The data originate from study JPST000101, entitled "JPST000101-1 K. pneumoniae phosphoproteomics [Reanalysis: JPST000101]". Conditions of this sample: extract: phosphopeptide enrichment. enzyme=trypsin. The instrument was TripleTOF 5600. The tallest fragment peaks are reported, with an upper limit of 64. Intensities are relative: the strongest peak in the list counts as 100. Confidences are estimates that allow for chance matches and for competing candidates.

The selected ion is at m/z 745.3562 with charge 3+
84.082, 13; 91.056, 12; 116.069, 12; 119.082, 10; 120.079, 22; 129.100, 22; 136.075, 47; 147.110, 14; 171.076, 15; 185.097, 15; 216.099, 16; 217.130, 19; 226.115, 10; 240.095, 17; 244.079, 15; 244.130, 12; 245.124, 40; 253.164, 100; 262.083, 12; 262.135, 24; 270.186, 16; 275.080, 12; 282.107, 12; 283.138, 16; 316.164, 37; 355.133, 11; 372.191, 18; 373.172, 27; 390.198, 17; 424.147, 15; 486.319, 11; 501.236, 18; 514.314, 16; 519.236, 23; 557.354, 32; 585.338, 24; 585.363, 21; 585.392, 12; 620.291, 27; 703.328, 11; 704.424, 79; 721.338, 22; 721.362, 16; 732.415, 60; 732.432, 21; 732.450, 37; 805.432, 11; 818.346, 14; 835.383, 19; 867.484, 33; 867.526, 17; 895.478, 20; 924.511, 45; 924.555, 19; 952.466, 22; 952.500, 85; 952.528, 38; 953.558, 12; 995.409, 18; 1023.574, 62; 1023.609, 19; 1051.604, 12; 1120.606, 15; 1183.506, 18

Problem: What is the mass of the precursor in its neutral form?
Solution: 2233.047 Da; that is (m/z − 1.00728) times 3.

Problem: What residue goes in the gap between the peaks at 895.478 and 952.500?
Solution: Here the gap is 57.022, a match for glycine (G) with its residue mass of 57.021.

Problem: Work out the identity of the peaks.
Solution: 147.110 (y1), 262.135 (y2), 390.198 (y3), 519.236 (y4), 620.291 (y5), 721.338 (y6), 835.383 (y7), 995.409 (y8), 1183.506 (y10), 514.314 (b4), 732.415 (b6), 895.478 (b7), 952.500 (b8), 129.100 (y1-H2O), 244.130 (y2-H2O), 372.191 (y3-H2O), 373.172 (y3-NH3), 501.236 (y4-H2O), 703.328 (y6-H2O), 818.346 (y7-NH3), 253.164 (b2-NH3), 1120.606 (b10-H2O), 486.319 (a4), 704.424 (a6), 867.484 (a7), 924.511 (a8), 216.099 (int(NT)), 262.083 (int(TC(cam))), 275.080 (int(C(cam)N)), 316.164 (int(PFA)), 84.082 (imm(K-NH3)), 120.079 (imm(F)), 136.075 (imm(Y))

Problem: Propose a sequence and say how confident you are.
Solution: IRPFAFYGVSTC(cam)NTTEQDK
Probability correct: 0.99

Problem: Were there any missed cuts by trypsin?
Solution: No, none.

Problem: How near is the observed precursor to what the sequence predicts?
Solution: The expected m/z is 745.3564, making the error -0.3 ppm.